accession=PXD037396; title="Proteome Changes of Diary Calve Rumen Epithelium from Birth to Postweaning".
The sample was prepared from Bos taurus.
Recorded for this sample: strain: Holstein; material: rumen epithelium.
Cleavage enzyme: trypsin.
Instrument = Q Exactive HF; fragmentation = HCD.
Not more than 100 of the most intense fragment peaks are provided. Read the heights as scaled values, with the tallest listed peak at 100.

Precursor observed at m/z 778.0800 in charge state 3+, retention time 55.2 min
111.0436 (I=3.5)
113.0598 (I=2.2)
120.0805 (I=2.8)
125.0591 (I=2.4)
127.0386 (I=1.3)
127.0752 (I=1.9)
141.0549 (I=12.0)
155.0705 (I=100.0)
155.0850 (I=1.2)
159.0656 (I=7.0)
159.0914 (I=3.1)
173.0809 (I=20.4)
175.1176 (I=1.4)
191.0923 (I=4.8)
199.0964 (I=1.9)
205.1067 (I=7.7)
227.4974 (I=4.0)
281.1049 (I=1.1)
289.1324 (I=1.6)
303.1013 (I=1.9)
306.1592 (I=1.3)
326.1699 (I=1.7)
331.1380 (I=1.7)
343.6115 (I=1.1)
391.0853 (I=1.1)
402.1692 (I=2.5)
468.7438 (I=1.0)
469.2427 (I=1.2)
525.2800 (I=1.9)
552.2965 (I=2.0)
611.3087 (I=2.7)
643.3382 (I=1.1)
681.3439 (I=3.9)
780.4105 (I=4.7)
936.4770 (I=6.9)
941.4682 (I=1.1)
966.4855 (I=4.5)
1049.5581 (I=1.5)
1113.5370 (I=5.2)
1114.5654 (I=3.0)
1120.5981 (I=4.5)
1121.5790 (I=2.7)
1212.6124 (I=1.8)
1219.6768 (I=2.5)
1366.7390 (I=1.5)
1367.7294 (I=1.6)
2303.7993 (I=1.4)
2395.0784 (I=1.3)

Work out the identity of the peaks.
immonium F 120.0805
immonium W 159.0914
y1 175.1176
y2-NH3 289.1324
y2 306.1592
internal PLD 326.1699
b8^2 468.7438
b8^2 13C 469.2427
b9^2 525.2800
y4 552.2965
b5 611.3087
y5 681.3439
y6 780.4105
b8 936.4770
y7 966.4855
b9 1049.5581
y8 1113.5370
b10 1120.5981
y9 1212.6124
b11 1219.6768
b12 1366.7390

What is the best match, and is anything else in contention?
DRPIEPLDLAVFWVEFVMR
Confidence in the match: 0.99

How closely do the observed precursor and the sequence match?
The m/z should be 778.0768 in theory, so the error is +4.1 ppm.

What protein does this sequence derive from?
glucuronosyltransferase (UGT1A6, A0AAA9T4Q6), residues 470 to 488; number of other genes with the same peptide: 1.